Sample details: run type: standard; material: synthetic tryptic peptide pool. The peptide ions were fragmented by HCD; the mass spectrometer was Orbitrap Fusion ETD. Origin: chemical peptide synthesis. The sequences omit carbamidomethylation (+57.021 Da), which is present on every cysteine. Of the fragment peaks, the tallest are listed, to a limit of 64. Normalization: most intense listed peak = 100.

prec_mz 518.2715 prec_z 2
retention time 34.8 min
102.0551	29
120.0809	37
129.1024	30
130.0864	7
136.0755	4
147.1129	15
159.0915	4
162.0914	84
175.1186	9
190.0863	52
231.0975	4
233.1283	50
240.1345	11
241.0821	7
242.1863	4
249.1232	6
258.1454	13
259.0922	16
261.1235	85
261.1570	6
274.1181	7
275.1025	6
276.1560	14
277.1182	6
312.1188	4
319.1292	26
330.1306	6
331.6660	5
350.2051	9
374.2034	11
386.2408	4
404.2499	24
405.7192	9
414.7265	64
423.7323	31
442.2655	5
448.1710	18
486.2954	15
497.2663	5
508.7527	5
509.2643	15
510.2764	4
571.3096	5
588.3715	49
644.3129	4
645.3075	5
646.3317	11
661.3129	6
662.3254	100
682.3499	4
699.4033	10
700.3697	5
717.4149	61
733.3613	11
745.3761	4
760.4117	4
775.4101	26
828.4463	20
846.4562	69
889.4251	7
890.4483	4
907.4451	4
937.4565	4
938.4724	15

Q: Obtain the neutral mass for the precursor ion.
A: Computed: 1034.528 Da. Method: (m/z − 1.00728) × 2.

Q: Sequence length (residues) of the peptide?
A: 8 residues in total.

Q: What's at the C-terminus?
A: That is lysine (K).

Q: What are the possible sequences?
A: (ac)-FEEALKEK
ID confidence: high, 90%

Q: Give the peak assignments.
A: y1 (147.1129); y2 (276.1560); y3 (404.2499); y5 (588.3715); y6 (717.4149); y7 (846.4562); y7^2 (423.7323); b1 (190.0863); b2 (319.1292); b3 (448.1710); b7 (889.4251); y1-H2O (129.1024); y1-NH3 (130.0864); y2-H2O (258.1454); y3-H2O (386.2408); y6-H2O (699.4033); y6-H2O^2 (350.2051); y7-H2O (828.4463); y7-H2O^2 (414.7265); a1 (162.0914); precursor-H2O^2 (509.2643); internal EE-CO (231.0975); internal EE-H2O (241.0821); internal LK (242.1863); internal EE (259.0922); internal EEA-H2O (312.1188); internal EEA (330.1306); internal EALK (442.2655); imm E (102.0551); imm F (120.0809)